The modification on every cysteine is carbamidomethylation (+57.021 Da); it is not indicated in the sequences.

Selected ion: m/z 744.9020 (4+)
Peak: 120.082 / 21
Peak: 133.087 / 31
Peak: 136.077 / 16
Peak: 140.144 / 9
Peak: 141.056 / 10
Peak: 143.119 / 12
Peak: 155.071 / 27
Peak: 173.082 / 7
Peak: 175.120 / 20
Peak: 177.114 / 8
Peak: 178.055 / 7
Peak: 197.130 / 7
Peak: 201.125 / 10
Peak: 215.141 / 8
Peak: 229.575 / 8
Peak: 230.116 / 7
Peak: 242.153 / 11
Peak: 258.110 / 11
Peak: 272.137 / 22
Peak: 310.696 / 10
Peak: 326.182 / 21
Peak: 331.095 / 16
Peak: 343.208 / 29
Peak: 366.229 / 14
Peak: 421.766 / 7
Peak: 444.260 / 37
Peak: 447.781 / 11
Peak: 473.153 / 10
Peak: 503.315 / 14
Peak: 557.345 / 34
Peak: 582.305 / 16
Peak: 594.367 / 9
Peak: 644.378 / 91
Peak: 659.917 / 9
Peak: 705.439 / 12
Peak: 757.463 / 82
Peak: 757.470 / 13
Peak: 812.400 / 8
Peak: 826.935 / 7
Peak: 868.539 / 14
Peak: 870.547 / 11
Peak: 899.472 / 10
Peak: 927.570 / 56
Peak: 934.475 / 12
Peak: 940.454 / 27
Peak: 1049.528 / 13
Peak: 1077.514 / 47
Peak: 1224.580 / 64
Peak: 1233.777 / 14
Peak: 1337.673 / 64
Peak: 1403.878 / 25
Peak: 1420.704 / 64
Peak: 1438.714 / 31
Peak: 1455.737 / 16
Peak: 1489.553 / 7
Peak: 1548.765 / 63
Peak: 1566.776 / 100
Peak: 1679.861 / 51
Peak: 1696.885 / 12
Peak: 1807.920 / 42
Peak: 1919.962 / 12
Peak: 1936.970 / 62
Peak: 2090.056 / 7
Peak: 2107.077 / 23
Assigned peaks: 175.120 is y1 +R, 343.208 is y3 +PA, 444.260 is y4 +T, 557.345 is y5 +L, 644.378 is y6 +S, 757.463 is y7 +L, 870.547 is y8 +I, 927.570 is y9 +G, 272.137 is b2 +RD, 582.305 is b5 +PNV, 812.400 is b7 +TE, 940.454 is b8 +Q, 1077.514 is b9 +H, 1224.580 is b10 +F, 1337.673 is b11 +L, 1438.714 is b12 +T, 1566.776 is b13 +Q, 1679.861 is b14 +L, 1807.920 is b15 +Q, 1936.970 is b16 +E, 2107.077 is b18 +LG, 326.182 is y3-NH3, 1420.704 is b12-H2O, 1548.765 is b13-H2O, 2090.056 is b18-NH3, 197.130 is internal-LT-H2O, 201.125 is internal-VT, 215.141 is internal-LT, 230.116 is internal-TQ, 242.153 is internal-QL, 258.110 is internal-EQ, 120.082 is immonium F
First choice: RDPNVTEQHFLTQLQELGILSLTPAR
Certainty: 0.99
PTMs: none | Elemental formula: C131H214N38O41 | Monoisotopic mass: 2975.5829 Da | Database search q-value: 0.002 | Neutral mass: 2975.579 Da | Residues whose order the peaks leave open: R1-D2, P3-V5, T6-E7, P24-A25

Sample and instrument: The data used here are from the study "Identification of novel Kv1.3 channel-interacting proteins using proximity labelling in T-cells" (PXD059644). Species sampled: Homo sapiens. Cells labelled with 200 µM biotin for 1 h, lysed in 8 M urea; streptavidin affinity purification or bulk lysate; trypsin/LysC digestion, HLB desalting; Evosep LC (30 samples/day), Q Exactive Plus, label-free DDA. Conditions of this sample: strain: Jurkat clone E6-1; material: cells; medium: RPMI-1640 with 10% FBS. Protein digestion was performed with trypsin. Fragment m/z values are singly charged equivalents where a charge could be assigned, and as recorded otherwise.